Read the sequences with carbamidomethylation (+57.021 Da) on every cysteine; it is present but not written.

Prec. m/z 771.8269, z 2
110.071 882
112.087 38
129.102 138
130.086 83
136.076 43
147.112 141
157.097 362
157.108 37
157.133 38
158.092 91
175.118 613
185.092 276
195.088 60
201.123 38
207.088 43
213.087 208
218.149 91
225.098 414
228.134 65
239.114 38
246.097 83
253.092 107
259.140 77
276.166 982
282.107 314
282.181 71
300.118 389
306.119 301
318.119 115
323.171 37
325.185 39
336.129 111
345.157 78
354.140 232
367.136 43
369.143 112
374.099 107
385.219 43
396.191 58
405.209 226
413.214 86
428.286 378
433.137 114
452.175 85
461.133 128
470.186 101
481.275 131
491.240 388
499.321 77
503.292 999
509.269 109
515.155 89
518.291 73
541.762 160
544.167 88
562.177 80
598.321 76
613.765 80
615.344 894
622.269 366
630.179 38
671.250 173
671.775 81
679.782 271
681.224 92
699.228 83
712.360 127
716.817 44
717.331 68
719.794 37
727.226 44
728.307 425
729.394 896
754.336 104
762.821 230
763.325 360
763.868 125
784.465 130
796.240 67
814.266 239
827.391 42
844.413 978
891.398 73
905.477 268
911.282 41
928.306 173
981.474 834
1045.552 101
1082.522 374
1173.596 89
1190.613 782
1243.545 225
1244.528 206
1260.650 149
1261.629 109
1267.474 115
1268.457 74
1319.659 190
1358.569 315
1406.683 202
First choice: unassigned
Observed mass: 1541.639 Da

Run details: Material from Mus musculus was analysed. Sample conditions: genotype: wild type. The digesting enzyme was trypsin. Acquired on Q Exactive Plus with HCD.